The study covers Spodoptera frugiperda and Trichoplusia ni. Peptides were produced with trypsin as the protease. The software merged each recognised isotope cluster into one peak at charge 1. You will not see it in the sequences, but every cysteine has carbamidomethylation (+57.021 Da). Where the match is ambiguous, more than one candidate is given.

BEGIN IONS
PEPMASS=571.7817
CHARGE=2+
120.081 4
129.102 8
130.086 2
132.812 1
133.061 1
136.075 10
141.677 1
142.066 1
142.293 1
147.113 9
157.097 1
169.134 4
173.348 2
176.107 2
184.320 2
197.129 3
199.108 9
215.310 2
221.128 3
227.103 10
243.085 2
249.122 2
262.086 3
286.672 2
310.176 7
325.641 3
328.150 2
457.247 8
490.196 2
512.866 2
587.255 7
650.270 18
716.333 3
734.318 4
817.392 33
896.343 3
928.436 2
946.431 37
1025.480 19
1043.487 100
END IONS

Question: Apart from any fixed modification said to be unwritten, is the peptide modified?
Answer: No, none.

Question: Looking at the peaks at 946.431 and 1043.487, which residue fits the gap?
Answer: Observed 97.056, residue mass 97.053, matched to proline (P).

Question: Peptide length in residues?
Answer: 9 residues.

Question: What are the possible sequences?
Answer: VPETCVFYK - confident

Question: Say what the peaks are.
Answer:
m/z 120.081: imm. F
m/z 129.102: y(1)-H2O
m/z 130.086: y(1)-NH3
m/z 136.075: imm. Y
m/z 147.113: y(1)
m/z 169.134: a(2)
m/z 197.129: b(2)
m/z 199.108: int. PE-CO
m/z 227.103: int. PE
m/z 262.086: int. TC
m/z 310.176: y(2)
m/z 328.150: int. PET
m/z 457.247: y(3)
m/z 490.196: int. ETCV
m/z 587.255: b(5)
m/z 734.318: int. PETCVF
m/z 817.392: y(6)
m/z 946.431: y(7)
m/z 1025.480: y(8)-H2O
m/z 1043.487: y(8)

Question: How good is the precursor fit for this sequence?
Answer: Calculated m/z 571.7812 implies an error of +0.9 ppm.

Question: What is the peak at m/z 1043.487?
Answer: mz=1043.487; ion=y(8); description=the last 8 residues (PETCVFYK), charge 1+